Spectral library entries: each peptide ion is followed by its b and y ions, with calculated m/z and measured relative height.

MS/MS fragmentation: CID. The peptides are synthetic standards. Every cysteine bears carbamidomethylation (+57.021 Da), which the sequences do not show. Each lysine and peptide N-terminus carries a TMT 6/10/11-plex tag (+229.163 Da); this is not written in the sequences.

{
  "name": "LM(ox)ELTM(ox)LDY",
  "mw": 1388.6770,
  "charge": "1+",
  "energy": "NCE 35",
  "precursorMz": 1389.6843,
  "mz": [490.290,619.332,732.416,833.464,980.499,1047.437,1093.583,1208.610],
  "intensity": [24,82,188,223,235,24,376,999],
  "ion": ["b2","b3","b4","b5","b6","y8","b7","b8"]
}

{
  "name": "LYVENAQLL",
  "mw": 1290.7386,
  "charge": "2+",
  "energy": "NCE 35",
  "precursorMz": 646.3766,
  "mz": [245.186,558.325,605.386,734.429,848.472,919.509,1047.567],
  "intensity": [231,77,154,154,154,231,999],
  "ion": ["y2","y5","b3","b4","b5","b6","b7"]
}

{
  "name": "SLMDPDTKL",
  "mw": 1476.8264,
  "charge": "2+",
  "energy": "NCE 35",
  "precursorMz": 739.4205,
  "mz": [430.286,459.261,524.781,561.327,581.323,590.407,673.873,676.354,802.487,888.433,917.514,1048.555],
  "intensity": [10,20,30,20,10,90,999,230,210,60,20,10],
  "ion": ["b2","y6 2+","y7 2+","b3","y8 2+","y3","b8 2+","b4","y5","b6","y6","y7"]
}

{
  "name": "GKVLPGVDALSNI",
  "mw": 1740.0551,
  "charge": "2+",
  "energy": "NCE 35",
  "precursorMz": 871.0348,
  "mz": [333.177,505.842,555.376,612.889,644.450,648.408,704.950,727.943,731.393,743.518,748.466,788.415,856.602,885.468,953.655,998.552,1010.676,1109.745,1224.772,1295.809,1408.893,1495.925],
  "intensity": [20,50,130,999,70,769,919,20,20,170,519,20,559,190,20,60,20,80,70,40,40,20],
  "ion": ["y3","b6 2+","b7 2+","b8 2+","b2","b9 2+","b10 2+","y12 2+","y7","b3","b11 2+","y8","b4","y9","b5","y10","b6","b7","b8","b9","b10","b11"]
}

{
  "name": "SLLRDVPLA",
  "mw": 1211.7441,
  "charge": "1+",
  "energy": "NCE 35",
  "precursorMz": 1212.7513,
  "mz": [430.286,543.370,670.388,699.471,783.472,814.498,896.556,913.567,1010.620,1123.704],
  "intensity": [108,149,27,189,54,999,648,270,27,270],
  "ion": ["b2","b3","y6","b4","y7","b5","y8","b6","b7","b8"]
}

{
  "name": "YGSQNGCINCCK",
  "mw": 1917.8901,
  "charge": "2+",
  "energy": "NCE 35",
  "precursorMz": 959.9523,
  "mz": [376.276,393.234,450.255,536.306,537.287,542.251,570.762,665.346,691.812,696.337,735.328,763.839,779.389,810.380,836.410,923.464,996.441,1083.495,1109.525,1140.516,1223.568,1254.559,1382.618,1383.598,1469.650,1526.671,1543.629],
  "intensity": [210,210,200,400,200,20,20,430,10,579,40,20,470,999,210,639,609,180,330,619,500,410,150,210,110,569,130],
  "ion": ["y1","b1","b2","y2","b3","y6 2+","y7 2+","b4","y9 2+","y3","y10 2+","y11 2+","b5","y4","b6","y5","b7","y6","b8","y7","b9","y8","y9","b10","y10","y11","b11"]
}